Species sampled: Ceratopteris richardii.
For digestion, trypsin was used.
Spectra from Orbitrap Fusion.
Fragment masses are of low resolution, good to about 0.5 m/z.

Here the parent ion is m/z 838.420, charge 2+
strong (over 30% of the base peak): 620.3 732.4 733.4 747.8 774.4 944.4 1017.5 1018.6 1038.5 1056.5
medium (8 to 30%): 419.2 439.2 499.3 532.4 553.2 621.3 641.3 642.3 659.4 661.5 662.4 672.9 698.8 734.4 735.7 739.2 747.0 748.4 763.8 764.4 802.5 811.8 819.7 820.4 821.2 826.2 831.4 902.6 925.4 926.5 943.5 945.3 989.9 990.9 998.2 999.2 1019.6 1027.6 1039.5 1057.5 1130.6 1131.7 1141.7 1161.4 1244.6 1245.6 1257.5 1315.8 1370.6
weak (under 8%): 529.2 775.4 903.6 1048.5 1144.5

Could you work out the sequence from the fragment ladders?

The 2+ precursor ion, m/z 838.420, has neutral mass 1674.825 Da.

The y ions, taken from the C-terminus, build up from water plus a proton (19.018):
y? 419.2: +400.2 = unidentified residues
y? 532.4: +113.2 = L/I
y? 661.5: +129.1 = E
y? 732.4: +70.9 = A
y? 831.4: +99.0 = V
y? 902.6: +71.2 = A
y? 1017.5: +114.9 = D
y? 1130.6: +113.1 = L/I
y? 1244.6: +114.0 = N
y? 1315.8: +71.2 = A
Last y ion to MH+: 360.0 = unidentified residues

Start at 1.007 (a proton) and follow the b series from the N-terminus:
b? 659.4: +658.4 = unidentified residues
b? 774.4: +115.0 = D
b? 944.4: +170.0 = maybe A + V, or G + L/I; order not shown
b? 1144.5: +200.1 = maybe A + E, or L/I + S, or T + V; order not shown
b? 1257.5: +113.0 = L/I
b? 1370.6: +113.1 = L/I
Gap between the last b ion and the whole peptide (MH+, less water): 287.2 = maybe M + R, or T + W; order not shown

Partial sequence: <360.0>ANLDAVAELL<287.2>. Read L as L or I.

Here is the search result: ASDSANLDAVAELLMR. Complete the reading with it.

360.0 Da is ASDS, whose residues add up to 360.128.
287.2 Da is MR, whose residues add up to 287.142.
Calculated mass 1674.825 Da; observed 1674.825 Da.

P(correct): 99%
Fragment assignments: y3 (419.2), y4 (532.4), y5 (661.5), y6 (732.4), y7 (831.4), y8 (902.6), y9 (1017.5), y10 (1130.6), y11 (1244.6), y12 (1315.8), b7 (659.4), b8 (774.4), b10 (944.4), b12 (1144.5), b13 (1257.5), b14 (1370.6), b6-NH3 (529.2), b7-H2O (641.3), b7-NH3 (642.3), y5 M+1 (662.4), b8 M+1 (775.4), y8 M+1 (903.6), b10 M+1 (945.3), y9 M+1 (1018.6), y10 M+1 (1131.7), y11 M+1 (1245.6)